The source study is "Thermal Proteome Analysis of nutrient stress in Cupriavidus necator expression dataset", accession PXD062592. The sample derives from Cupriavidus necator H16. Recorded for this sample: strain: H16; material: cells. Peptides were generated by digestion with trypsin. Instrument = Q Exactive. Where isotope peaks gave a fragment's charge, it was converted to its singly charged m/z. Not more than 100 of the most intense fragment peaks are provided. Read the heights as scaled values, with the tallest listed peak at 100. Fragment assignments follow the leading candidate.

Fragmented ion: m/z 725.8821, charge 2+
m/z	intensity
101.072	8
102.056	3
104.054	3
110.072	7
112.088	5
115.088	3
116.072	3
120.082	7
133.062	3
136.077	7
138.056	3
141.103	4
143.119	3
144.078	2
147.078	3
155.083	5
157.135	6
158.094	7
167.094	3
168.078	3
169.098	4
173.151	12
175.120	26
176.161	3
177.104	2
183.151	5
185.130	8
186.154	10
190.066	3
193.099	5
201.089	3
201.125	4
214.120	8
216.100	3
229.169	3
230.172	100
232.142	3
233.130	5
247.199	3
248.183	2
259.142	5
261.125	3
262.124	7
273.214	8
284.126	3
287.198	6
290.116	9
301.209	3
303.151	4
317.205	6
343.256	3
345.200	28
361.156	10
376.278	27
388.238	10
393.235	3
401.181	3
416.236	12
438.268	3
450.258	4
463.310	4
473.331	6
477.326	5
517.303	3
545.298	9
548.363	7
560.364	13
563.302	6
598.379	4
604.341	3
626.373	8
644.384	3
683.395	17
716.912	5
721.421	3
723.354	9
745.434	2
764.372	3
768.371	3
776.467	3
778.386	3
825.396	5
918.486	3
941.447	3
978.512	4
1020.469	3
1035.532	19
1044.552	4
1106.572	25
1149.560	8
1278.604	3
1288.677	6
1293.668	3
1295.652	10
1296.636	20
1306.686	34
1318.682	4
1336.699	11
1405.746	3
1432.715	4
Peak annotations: 104.054 [Imm-M], 112.088 [Imm-R-NH3], 136.077 [Imm-Y], 158.094 [y1-NH3], 175.120 [y1], 230.172 [whole tag], 259.142 [y2-NH3], 317.205 [a1], 345.200 [b1], 388.238 [a2], 416.236 [b2], 598.379 [a4], 626.373 [b4], 683.395 [b5], 768.371 [y6], 825.396 [y7], 1035.532 [y9], 1044.552 [b8], 1106.572 [y10]
Proposed peptide: [TMT6plex]-DAPLGPYTMTR
Confidence: 99%
Not ruled out: none
Modifications: a TMT 6/10/11-plex tag on the N-terminus; Theoretical neutral mass: 1449.7489 Da; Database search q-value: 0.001; Observed mass: 1449.750 Da; Peptide ends: one end was not made by the enzyme; Order taken from the database: P3-L4, P6-T8, M9-T10